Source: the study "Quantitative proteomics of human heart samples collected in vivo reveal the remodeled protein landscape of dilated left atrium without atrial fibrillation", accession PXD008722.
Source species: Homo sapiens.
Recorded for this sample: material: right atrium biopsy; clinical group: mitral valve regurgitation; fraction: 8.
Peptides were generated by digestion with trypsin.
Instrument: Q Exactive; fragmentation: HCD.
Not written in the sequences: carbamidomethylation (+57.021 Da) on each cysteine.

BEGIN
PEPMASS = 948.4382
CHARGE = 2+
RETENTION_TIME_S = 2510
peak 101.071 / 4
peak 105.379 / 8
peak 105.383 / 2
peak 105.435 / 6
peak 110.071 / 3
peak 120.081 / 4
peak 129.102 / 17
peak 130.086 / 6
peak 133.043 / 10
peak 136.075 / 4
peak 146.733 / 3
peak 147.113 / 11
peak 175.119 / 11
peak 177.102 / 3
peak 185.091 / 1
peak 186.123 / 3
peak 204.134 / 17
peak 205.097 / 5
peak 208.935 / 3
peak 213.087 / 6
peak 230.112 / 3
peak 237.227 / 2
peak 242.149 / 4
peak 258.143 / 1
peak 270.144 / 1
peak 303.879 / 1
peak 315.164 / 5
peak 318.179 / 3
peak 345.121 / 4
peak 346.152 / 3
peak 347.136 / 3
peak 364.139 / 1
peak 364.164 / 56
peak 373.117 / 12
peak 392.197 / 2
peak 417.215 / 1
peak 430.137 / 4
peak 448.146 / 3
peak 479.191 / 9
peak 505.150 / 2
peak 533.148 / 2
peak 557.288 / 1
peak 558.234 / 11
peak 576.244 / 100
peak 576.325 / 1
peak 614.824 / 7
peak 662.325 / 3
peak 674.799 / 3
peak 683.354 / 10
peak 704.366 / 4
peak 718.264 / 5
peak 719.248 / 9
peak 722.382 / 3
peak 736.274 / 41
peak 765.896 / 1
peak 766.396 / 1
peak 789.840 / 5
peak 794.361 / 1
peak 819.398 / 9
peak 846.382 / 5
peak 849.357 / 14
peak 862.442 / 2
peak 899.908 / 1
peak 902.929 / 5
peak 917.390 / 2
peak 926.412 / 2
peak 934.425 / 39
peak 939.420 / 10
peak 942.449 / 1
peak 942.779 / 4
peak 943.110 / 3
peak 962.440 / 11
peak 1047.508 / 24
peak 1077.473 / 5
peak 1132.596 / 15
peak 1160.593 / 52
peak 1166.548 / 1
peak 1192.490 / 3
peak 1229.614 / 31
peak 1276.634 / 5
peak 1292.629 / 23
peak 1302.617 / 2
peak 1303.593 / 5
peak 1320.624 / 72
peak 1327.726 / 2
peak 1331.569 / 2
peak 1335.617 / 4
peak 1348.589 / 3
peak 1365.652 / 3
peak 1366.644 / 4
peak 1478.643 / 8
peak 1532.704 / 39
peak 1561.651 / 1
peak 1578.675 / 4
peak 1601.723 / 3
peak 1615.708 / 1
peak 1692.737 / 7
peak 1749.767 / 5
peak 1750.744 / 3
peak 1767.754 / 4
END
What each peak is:
m/z 147.113: y1 +K
m/z 204.134: y2 +G
m/z 364.164: y3 +C
m/z 479.191: y4 +D
m/z 576.244: y5 +P
m/z 736.274: y6 +C
m/z 849.357: y7 +L
m/z 962.440: y8 +I
m/z 1077.473: y9 +D
m/z 1192.490: y10 +D
m/z 1348.589: y11 +R
m/z 674.799: y11 2+
m/z 1578.675: y13 +TE
m/z 789.840: y13 2+
m/z 846.382: y14 2+ +L
m/z 205.097: b2 +GF
m/z 318.179: b3 +L
m/z 704.366: b6 +TER
m/z 819.398: b7 +D
m/z 934.425: b8 +D
m/z 1047.508: b9 +I
m/z 1160.593: b10 +L
m/z 1320.624: b11 +C
m/z 1532.704: b13 +PD
m/z 1692.737: b14 +C
m/z 1749.767: b15 +G
m/z 129.102: y1-H2O
m/z 130.086: y1-NH3
m/z 186.123: y2-H2O
m/z 346.152: y3-H2O
m/z 347.136: y3-NH3
m/z 558.234: y5-H2O
m/z 718.264: y6-H2O
m/z 719.248: y6-NH3
m/z 1331.569: y11-NH3
m/z 1561.651: y13-NH3
m/z 917.390: b8-NH3
m/z 1302.617: b11-H2O
m/z 1303.593: b11-NH3
m/z 177.102: a2
m/z 1132.596: a10
m/z 1292.629: a11
m/z 939.420: precursor-H2O 2+
m/z 185.091: int PD-CO
m/z 213.087: int PD
m/z 373.117: int CPD
m/z 430.137: int PDCG
m/z 533.148: int CPDC
m/z 120.081: imm F
m/z 133.043: imm C(cam)
Rank 1: GFLTERDDILCPDCGK [confident, 99%]
Modified residues: only the fixed ones
Monoisotopic mass: 1894.8553 Da
Cleavages seen: 13 of 15
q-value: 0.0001
Protein's organism: Homo sapiens
Order not shown by the fragments: G1-F2, T4-E5